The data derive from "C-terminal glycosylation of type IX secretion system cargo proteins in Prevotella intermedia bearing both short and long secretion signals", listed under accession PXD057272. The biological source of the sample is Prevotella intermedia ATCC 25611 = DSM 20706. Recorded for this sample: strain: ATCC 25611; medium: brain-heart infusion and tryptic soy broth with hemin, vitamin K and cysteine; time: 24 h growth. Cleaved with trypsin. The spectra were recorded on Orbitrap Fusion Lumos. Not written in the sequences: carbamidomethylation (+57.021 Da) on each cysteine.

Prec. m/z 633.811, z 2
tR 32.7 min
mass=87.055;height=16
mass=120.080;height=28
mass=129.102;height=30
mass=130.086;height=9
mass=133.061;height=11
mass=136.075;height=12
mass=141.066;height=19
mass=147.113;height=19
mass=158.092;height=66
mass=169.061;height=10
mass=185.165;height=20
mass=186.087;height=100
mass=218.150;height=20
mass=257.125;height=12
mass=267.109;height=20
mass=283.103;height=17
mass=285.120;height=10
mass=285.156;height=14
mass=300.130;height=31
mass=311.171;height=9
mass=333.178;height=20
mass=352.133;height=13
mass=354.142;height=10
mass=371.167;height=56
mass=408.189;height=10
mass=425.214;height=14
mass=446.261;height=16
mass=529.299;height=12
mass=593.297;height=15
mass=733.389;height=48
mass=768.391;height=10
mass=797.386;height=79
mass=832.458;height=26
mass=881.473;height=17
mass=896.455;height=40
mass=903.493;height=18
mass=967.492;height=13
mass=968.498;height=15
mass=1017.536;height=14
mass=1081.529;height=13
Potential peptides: {"NANAVGFM[Oxidation]IDAK": 0.99}
PTMs: oxidation on M8
Calculated mass: 1265.6074 Da
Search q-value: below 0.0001
Interpreted peaks:
y1: 147.113
y2: 218.150
y3: 333.178
y4: 446.261
y5: 593.297
y7: 797.386
y8: 896.455
y9: 967.492
y10: 1081.529
b2: 186.087
b3: 300.130
b4: 371.167
y1-18: 129.102
y1-17: 130.086
y5-64: 529.299
y7-64: 733.389
y8-64: 832.458
y9-64: 903.493
y10-64: 1017.536
b2-17: 169.061
b3-17: 283.103
b4-17: 354.142
a1: 87.055
a2: 158.092
int ANA: 257.125
int NAV: 285.156
int GFM[Oxidation]: 352.133
immonium F: 120.080
y9+i: 968.498